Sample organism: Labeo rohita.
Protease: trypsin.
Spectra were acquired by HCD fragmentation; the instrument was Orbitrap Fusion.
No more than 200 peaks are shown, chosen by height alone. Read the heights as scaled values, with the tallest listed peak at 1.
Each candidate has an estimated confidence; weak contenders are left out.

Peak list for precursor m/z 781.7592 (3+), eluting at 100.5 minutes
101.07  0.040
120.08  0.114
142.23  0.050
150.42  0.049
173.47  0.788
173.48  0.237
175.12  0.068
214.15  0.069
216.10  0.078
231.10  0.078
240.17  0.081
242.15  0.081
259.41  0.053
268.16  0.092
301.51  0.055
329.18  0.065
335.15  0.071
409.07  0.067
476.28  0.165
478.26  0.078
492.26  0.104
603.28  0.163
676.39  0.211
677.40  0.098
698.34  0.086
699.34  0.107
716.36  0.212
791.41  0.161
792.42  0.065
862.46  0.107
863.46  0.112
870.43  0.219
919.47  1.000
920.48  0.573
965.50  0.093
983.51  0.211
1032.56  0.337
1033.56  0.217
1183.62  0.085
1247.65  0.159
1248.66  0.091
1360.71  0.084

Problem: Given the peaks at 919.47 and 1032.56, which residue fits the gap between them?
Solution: Taking the difference yields 113.09, in agreement with leucine or isoleucine (L/I), residue mass 113.08.

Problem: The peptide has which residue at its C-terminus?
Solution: R (arginine).

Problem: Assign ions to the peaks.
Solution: y1 at 175.12; y4 at 476.28; y6 at 676.39; y7 at 791.41; y8 at 862.46; y9 at 919.47; y10 at 1032.56; y12 at 1247.65; b2 at 242.15; b5 at 603.28; b6 at 716.36; b8 at 870.43; b9 at 983.51; b11 at 1183.62; b6-H2O at 698.34; b9-H2O at 965.50; a1 at 101.07; a2 at 214.15; int. SQ at 216.10; int. TE at 231.10; int. LPG at 268.16; int. LSQ at 329.18; y6 isotope at 677.40; y7 isotope at 792.42; y8 isotope at 863.46; y9 isotope at 920.48; y10 isotope at 1033.56; y12 isotope at 1248.66

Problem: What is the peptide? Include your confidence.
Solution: QLTEMLPGILSQLGADSLTSLR, very high

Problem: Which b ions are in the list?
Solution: b2, b5, b6, b8, b9 and b11.

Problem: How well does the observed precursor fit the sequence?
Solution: Theoretical m/z = 781.7578, thus error = +1.8 ppm.

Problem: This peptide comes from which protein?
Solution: Transcription factor BTF3 (ROHU_016526, A0A498NJ63), residues 93 to 114.